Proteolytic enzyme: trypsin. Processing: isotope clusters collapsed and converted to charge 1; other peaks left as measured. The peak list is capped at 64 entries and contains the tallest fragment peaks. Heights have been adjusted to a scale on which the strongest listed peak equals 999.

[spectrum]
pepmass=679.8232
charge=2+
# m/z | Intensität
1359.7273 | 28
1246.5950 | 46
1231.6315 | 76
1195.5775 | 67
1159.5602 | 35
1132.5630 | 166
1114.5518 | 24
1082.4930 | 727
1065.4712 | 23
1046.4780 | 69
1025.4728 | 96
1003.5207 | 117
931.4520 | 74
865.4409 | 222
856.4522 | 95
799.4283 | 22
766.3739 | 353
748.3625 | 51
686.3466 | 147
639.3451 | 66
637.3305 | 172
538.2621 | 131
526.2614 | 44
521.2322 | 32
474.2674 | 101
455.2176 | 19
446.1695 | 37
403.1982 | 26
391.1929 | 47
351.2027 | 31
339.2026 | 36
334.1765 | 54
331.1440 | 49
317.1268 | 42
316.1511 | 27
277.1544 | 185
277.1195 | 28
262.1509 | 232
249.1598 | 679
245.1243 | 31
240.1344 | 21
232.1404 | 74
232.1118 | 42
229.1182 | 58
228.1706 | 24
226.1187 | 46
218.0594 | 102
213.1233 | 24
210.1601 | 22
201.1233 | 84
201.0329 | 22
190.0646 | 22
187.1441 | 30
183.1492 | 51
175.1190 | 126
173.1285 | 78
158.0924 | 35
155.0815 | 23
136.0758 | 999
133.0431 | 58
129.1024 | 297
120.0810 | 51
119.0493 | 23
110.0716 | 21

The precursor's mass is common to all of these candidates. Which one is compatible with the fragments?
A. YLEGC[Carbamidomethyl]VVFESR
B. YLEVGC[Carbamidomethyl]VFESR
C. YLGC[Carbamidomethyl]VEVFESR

YLGC[Carbamidomethyl]VEVFESR, choice C. Matched fragment ions of the b and y series: 8 for A, 8 for B and 12 for C.

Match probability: 0.99
Identified fragments: 136.0758 [imm Y], 1082.4930 [y9], 249.1598 [a2], 766.3739 [y6], 262.1509 [y2], 865.4409 [y7], 277.1544 [b2], 637.3305 [y5], 538.2621 [y4], 175.1190 [y1], 218.0594 [internal GC[Carbamidomethyl]], 1025.4728 [y8], 201.1233 [internal VE-CO], 1195.5775 [y10], 133.0431 [imm C(cam)], 229.1182 [internal VE], 334.1765 [b3], 748.3625 [y6-H2O], 120.0810 [imm F], 331.1440 [internal LGC[Carbamidomethyl]], 391.1929 [y3], 317.1268 [internal GC[Carbamidomethyl]V], 446.1695 [internal GC[Carbamidomethyl]VE], 158.0924 [y1-NH3], 521.2322 [y4-NH3], 245.1243 [y2-NH3], 277.1195 [internal FE], 1065.4712 [y9-NH3], 190.0646 [internal GC[Carbamidomethyl]-CO]